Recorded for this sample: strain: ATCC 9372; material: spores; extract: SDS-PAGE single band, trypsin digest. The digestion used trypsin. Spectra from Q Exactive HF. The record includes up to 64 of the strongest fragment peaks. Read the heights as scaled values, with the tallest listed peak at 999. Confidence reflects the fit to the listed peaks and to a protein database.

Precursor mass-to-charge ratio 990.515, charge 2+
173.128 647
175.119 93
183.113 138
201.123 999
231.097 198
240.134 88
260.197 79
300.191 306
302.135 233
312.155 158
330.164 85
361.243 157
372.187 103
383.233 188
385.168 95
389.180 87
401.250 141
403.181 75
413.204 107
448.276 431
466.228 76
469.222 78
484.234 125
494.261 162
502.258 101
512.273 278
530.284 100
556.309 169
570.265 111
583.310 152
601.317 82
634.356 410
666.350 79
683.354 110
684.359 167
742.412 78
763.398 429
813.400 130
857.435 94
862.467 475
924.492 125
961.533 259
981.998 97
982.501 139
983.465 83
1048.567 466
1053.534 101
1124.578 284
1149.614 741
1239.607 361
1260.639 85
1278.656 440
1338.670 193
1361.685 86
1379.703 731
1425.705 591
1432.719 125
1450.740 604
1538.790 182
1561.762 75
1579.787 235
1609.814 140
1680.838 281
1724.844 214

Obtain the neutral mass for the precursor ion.
The value is 1979.015 Da, the product of (m/z − 1.00728) and 2.

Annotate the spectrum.
y2 +LK: 260.197
y3 +T: 361.243
y4 +S: 448.276
y5 +W: 634.356
y6 +E: 763.398
y7 +V: 862.467
y8 +V: 961.533
y9 +S: 1048.567
y10 +T: 1149.614
y11 +E: 1278.656
y12 +T: 1379.703
y13 +A: 1450.740
y14 +E: 1579.787
y15 +T: 1680.838
b2 +SI: 201.123
b3 +V: 300.191
b5 +TE: 530.284
b6 +A: 601.317
y11-H2O: 1260.639
y12-H2O: 1361.685
y13-H2O: 1432.719
y14-H2O: 1561.762
b2-H2O: 183.113
b5-H2O: 512.273
b6-H2O: 583.310
b7-H2O: 684.359
b8-H2O: 813.400
a2: 173.128
precursor-NH3++: 981.998
internal TE: 231.097
internal TEA: 302.135
internal VTE-H2O: 312.155
internal VTE: 330.164
internal TEAT: 403.181
precursor-NH3++ isotope: 982.501

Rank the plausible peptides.
SIVTEATETSVVEWSTLK - 0.99

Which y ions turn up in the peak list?
y2, y3, y4, y5, y6, y7, y8, y9, y10, y11, y12, y13, y14 and y15.

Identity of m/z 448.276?
Ion: y4. m/z: 448.276. Corresponds to the last 4 residues (STLK), charge 1+.